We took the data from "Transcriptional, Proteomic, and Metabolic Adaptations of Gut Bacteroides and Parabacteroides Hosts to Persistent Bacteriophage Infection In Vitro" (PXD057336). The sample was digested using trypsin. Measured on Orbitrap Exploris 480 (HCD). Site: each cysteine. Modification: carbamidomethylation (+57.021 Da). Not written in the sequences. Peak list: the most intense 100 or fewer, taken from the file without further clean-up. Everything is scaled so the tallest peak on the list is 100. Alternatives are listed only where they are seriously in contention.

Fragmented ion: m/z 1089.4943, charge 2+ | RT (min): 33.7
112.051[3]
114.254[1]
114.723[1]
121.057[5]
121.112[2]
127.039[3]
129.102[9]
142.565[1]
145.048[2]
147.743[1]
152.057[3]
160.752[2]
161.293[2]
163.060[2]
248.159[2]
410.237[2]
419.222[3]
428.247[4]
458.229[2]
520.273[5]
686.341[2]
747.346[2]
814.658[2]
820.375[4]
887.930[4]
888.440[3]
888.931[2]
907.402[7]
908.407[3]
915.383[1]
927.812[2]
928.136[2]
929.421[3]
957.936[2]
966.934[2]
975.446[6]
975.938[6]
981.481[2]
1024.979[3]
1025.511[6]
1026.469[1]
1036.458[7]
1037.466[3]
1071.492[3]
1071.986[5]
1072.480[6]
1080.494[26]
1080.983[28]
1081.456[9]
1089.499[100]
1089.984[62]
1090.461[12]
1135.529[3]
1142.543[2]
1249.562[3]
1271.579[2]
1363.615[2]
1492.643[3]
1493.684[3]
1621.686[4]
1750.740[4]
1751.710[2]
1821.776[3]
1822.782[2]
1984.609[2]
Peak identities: 248.16 [y2 +TK], 419.22 [y4 +GN], 520.27 [y5 +T], 820.38 [y8 +GNE], 907.40 [y9 +S], 1036.46 [y10 +E], 1135.53 [y11 +V], 1249.56 [y12 +N], 1363.62 [y13 +N], 1492.64 [y14 +E], 1621.69 [y15 +E], 1750.74 [y16 +E], 1821.78 [y17 +A], 975.45 [y18^2+ +K], 1024.98 [y19^2+ +V], 428.25 [b4], 686.34 [b6 +EE], 929.42 [b8 +EN], 1142.54 [b10 +NV], 1271.58 [b11 +E], 129.10 [y1-H2O], 966.93 [y18-NH3^2+], 410.24 [b4-H2O], 1080.49 [parent-H2O^2+], 1089.50 [parent^2+], 908.41 [y9 M+1], 1037.47 [y10 M+1], 1822.78 [y17 M+1]
Proposed peptide: EVKAEEENNVESGNETGNTK
Reliability: 0.99
Close rivals: none found
Mass error: +0.9 ppm; Explained intensity: 53%; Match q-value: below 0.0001; Neutral mass: 2176.974 Da; Stretches of unproven order: G13-E15, G17-N18, T19-K20